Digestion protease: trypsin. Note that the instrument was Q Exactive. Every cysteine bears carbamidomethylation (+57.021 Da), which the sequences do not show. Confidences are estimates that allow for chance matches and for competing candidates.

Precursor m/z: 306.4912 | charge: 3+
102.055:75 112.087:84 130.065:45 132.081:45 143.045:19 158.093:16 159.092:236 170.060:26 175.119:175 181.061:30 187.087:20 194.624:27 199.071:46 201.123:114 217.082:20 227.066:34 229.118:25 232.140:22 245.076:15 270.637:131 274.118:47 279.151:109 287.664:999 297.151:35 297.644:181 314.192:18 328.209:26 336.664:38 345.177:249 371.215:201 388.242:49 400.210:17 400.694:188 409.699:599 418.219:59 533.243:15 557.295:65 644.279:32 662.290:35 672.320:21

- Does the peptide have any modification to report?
  Modifications to report: none.

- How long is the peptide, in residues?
  It has 7 residues.

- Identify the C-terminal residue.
  The residue is arginine (R).

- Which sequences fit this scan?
  VEDWGRR 99%

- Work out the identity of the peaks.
  175.119 y1 | 388.242 y3 | 194.624 y3++ | 287.664 y4++ | 345.177 y5++ | 409.699 y6++ | 229.118 b2 | 158.093 y1-NH3 | 314.192 y2-NH3 | 371.215 y3-NH3 | 557.295 y4-NH3 | 279.151 y4-NH3++ | 672.320 y5-NH3 | 336.664 y5-NH3++ | 400.694 y6-H2O++ | 201.123 a2 | 217.082 ED-CO internal | 227.066 ED-H2O internal | 245.076 ED internal | 400.210 WGR internal | 102.055 Imm-E | 112.087 Imm-R-NH3 | 159.092 Imm-W

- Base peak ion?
  m/z 287.664 is identified as y4++, representing the last 4 residues (WGRR), charge 2+.